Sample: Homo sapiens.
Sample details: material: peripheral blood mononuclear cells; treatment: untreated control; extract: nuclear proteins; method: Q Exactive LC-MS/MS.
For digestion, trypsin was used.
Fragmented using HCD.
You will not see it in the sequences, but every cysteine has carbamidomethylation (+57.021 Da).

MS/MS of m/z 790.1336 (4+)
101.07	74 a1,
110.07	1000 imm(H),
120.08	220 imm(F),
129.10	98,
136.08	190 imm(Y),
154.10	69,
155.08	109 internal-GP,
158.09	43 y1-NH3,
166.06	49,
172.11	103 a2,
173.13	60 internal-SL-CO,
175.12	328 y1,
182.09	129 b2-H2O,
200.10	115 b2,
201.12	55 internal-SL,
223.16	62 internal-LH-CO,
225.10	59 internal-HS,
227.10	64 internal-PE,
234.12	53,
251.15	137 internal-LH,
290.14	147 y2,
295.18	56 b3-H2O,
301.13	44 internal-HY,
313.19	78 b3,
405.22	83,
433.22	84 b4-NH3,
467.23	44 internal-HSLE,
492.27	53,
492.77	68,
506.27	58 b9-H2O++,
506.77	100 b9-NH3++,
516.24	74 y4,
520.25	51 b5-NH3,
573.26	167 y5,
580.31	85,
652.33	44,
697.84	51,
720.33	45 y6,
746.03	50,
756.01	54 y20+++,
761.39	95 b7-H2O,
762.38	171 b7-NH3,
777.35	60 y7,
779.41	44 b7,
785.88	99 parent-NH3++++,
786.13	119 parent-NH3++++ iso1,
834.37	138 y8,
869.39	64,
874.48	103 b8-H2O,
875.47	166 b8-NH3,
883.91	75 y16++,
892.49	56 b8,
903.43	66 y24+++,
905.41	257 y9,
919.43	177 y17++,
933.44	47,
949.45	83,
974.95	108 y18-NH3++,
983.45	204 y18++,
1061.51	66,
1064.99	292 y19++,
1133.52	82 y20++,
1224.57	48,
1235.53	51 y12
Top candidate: QALHSLELHYQAFLRDSQDAGGFGPEDR (0.99)
Modifications: none; Elemental formula: C138H205N41O45; Theoretical neutral mass: 3156.5013 Da; Precursor mass error: +1.3 ppm; Share of listed intensity explained: 86%; Taxon: Homo sapiens; Measured neutral mass: 3156.505 Da; Order not shown by the fragments: Q1-A2, S5-E7, F13-D16, S17-D19, P25-E26